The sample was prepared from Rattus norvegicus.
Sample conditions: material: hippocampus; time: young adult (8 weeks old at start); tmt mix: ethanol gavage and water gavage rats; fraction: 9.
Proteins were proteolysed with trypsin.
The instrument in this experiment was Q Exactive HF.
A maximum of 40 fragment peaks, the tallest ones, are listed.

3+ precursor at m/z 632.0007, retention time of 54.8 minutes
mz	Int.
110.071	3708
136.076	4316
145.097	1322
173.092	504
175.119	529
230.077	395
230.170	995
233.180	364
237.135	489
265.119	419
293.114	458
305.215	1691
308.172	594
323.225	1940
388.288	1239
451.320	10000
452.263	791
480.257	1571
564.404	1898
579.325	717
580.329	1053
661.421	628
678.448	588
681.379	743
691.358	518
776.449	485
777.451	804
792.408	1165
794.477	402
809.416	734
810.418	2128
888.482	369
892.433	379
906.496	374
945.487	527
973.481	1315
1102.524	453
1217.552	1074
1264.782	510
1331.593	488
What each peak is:
451.320,y1 +K[+304.2071]
564.404,y2 +L
678.448,y3 +N
173.092,b2 +TA
480.257,b5 +GLH
579.325,b6 +V
809.416,b8 +TE
661.421,y3-NH3
776.449,y4-NH3
145.097,a2
452.263,a5
230.077,int. DN
237.135,int. HV
265.119,int. EY-CO
293.114,int. EY
308.172,int. GLH
110.071,immonium H
136.076,immonium Y
305.215,whole tag
Candidate sequences: {"TAGLHVTEYEDNLK[+304.2071]": "confident, 99%"}
PTMs: a TMTpro tag on K14
Elemental formula: C77[13C]7H133N19[15N]2O28
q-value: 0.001
Protein: Electron transfer flavoprotein-ubiquinone oxidoreductase, mitochondrial (Etfdh, Q6UPE1)
Position in protein: 426-439
Species: Rattus norvegicus
Neutral mass: 1892.980 Da
Residues the ladder does not order: T1-A2, G3-H5, T7-E8, Y9-D11